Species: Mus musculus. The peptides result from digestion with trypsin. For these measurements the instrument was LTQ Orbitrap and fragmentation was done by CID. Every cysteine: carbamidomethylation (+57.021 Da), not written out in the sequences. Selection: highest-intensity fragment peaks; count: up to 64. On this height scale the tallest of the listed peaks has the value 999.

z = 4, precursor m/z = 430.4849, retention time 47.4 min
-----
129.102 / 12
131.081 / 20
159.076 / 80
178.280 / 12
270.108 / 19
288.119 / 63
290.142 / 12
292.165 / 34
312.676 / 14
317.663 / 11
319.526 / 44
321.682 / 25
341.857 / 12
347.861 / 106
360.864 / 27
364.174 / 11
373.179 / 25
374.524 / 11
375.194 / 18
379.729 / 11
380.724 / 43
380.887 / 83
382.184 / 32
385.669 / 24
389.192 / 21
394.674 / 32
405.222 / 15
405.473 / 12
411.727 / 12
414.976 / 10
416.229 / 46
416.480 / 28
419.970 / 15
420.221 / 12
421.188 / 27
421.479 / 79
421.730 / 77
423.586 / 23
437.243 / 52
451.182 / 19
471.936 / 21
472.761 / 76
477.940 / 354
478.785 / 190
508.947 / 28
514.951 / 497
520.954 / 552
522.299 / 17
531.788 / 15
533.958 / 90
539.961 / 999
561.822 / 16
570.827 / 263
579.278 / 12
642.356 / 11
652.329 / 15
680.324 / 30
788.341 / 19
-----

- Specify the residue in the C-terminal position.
  Arginine [R].

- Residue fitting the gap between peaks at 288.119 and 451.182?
  The spacing of 163.063 matches tyrosine (Y), whose residue mass is 163.063.

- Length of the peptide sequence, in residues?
  Residue count: 15.

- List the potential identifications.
    TGEYKPSPVNTLTRR	0.99

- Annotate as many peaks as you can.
  131.081 -> a2+ | 159.076 -> b2+ | 270.108 -> b3-H2O+ | 288.119 -> b3+ | 290.142 -> b5++ | 292.165 -> internal YK | 319.526 -> y8+++ | 373.179 -> b7-H2O++ | 380.724 -> y6++ | 380.887 -> y10+++ | 382.184 -> b7++ | 405.222 -> y14++++ | 405.473 -> y14++++ isotope | 423.586 -> y11+++ | 451.182 -> b4+ | 477.940 -> y12+++ | 478.785 -> y8++ | 520.954 -> y13+++ | 522.299 -> y9++ | 539.961 -> y14+++ | 561.822 -> y10-H2O++ | 570.827 -> y10++ | 579.278 -> b5+